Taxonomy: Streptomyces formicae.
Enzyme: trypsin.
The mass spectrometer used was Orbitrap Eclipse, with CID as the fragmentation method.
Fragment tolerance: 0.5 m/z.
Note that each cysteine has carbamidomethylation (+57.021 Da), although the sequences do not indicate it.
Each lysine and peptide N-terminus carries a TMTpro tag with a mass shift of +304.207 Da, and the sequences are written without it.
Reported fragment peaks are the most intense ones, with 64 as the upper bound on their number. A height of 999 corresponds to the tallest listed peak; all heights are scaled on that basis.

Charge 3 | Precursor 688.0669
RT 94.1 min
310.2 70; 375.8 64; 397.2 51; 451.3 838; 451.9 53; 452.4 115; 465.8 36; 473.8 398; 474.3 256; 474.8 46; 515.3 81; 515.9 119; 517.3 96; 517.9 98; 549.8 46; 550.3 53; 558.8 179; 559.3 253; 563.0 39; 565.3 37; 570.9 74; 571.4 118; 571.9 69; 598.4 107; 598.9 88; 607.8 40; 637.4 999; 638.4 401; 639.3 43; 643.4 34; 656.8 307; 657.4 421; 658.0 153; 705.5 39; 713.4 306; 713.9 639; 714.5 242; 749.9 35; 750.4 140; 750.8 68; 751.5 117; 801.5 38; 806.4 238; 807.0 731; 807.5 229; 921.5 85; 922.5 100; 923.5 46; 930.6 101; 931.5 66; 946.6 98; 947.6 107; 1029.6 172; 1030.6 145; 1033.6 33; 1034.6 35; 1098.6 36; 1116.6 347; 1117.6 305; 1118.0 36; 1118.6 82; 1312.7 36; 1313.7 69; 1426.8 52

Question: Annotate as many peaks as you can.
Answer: 451.3 y1, 637.4 y2, 750.4 y3, 375.8 y3^2, 946.6 y5, 473.8 y5^2, 1033.6 y6, 517.3 y6^2, 801.5 b4, 930.6 b5, 1029.6 b6, 515.3 b6^2, 1116.6 b7, 559.3 b7^2, 1312.7 b9, 656.8 b9^2, 806.4 b11^2, 1098.6 b7-H2O, 549.8 b7-H2O^2, 598.4 b8-H2O^2, 931.5 b5 iso1, 1117.6 b7 iso1

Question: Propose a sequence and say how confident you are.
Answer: LYGYEVSPVLWK
Confidence in the match: 99%
Close rivals: none in contention

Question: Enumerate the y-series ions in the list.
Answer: y1, y2, y3, y5 and y6.

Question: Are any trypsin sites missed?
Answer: None.

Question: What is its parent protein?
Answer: DNA topoisomerase 1 (topA, A0ABY3WE57), residues 166 to 177.

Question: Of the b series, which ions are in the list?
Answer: b4, b5, b6, b7, b9 and b11.